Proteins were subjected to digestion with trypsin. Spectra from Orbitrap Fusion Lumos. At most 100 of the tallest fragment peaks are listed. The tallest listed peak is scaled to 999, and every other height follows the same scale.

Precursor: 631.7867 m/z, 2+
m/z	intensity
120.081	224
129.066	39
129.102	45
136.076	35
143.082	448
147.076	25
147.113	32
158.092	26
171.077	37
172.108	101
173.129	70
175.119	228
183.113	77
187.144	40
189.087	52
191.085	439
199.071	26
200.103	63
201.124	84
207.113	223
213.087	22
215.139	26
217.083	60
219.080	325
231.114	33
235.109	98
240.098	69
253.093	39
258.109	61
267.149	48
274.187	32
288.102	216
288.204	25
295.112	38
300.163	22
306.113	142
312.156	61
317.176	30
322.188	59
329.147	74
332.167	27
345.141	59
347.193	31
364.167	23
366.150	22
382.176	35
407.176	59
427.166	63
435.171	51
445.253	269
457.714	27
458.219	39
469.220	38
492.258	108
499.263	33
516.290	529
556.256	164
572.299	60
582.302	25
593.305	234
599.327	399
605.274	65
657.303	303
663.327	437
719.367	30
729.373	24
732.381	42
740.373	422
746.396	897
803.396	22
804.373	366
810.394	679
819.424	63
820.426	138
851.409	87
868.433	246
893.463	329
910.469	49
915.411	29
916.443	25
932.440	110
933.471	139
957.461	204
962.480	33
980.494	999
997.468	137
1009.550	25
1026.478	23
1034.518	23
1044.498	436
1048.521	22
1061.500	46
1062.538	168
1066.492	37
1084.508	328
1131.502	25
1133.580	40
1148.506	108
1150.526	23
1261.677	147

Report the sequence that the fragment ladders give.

The precursor has m/z 631.7867 and charge 2+, which gives a neutral mass of 1261.559 Da.

The y ladder begins at 19.018 (water plus a proton) and is read from the C-terminus:
y1 175.119: +156.101 = R
y2 274.187: +99.068 = V
y4 445.253: +171.066 = possibly G + N
y5 516.290: +71.037 = A
y6 663.327: +147.037 = M(+15.99)
y7 810.394: +147.067 = F
y8 957.461: +147.067 = F
y9 1044.498: +87.037 = S
Last y ion to whole peptide (MH+): 218.07 = possibly A + M(+15.99), or M + S

Reading from the N-terminal end, the b series starts at a proton (1.007):
b2 219.080: +218.073 = possibly A + M(+15.99), or M + S
b3 306.113: +87.033 = S

So far the sequence reads (218.073 Da)SFFM(+15.99)A(171.066 Da)VR, with masses in place of the unread parts.

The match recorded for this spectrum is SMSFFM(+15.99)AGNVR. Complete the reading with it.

218.073 = SM (calculated 218.073)
171.066 = GN (calculated 171.064)
Total: 1261.558 Da calculated, 1261.559 Da from the precursor.

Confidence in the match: 99%
Annotated peaks:
ion	m/z
Imm-F	120.081
y_1-NH3	158.092
y_1	175.119
a_2	191.085
b_2	219.080
y_2	274.187
b_3-H2O	288.102
b_3	306.113
y_6^2	332.167
int(SFF-H2O)	364.167
int(MSF)	366.150
int(SFF)	382.176
b_4-H2O	435.171
y_4	445.253
y_5-NH3	499.263
y_5	516.290
y_6-CH4SO	599.327
y_6	663.327
y_7-CH4SO	746.396
y_7	810.394
y_8-CH4SO	893.463
y_8	957.461
y_9-CH4SO	980.494
y_9-H2O	1026.478
y_9	1044.498
Likely interfering peptide: ISEQFTSM(+15.99)FR [z=2] - b_2 201.124, y_2 322.188, y_3 469.220, y_4 556.256, y_5 657.303, y_6 804.373, y_9 1148.506